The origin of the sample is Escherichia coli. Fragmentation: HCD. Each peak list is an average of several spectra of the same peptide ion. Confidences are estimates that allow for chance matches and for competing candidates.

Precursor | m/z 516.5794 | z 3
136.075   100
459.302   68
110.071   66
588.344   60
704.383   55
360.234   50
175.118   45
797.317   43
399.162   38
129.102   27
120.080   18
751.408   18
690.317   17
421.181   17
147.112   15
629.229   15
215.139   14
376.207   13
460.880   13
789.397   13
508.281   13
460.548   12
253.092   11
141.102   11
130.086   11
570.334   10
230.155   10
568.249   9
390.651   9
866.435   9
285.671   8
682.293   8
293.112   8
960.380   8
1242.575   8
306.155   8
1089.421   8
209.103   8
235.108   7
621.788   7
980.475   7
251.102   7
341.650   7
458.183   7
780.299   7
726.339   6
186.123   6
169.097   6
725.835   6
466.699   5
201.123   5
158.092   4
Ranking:
- PAHDFNDYEVGKR (prob. 0.99)
Theoretical neutral mass: 1546.7165 Da
Share of listed intensity explained: 79%
Bonds covered: 11 of 12
Species: Escherichia coli
Order not fixed by the main ion series: G11-K12
Annotated peaks: 110.071 [imm H] | 120.080 [imm F] | 136.075 [imm Y] | 141.102 [a2] | 158.092 [y1-NH3] | 169.097 [b2] | 175.118 [y1] | 186.123 [int GK] | 209.103 [int AH] | 230.155 [y4(2+)] | 253.092 [int HD] | 285.671 [y5-H2O(2+)] | 293.112 [int YE] | 306.155 [b3] | 341.650 [b6(2+)] | 360.234 [y3] | 376.207 [y6(2+)] | 390.651 [b7-NH3(2+)] | 399.162 [b7(2+)] | 421.181 [b4] | 459.302 [y4] | 460.548 [y11(3+)] | 460.880 [y11(3+) M+1] | 568.249 [b5] | 570.334 [y5-H2O] | 588.344 [y5] | 621.788 [y10(2+)] | 682.293 [b6] | 690.317 [y11(2+)] | 725.835 [y12(2+)] | 726.339 [y12(2+) M+1] | 751.408 [y6] | 797.317 [b7] | 866.435 [y7] | 960.380 [b8] | 980.475 [y8] | 1089.421 [b9] | 1242.575 [y10]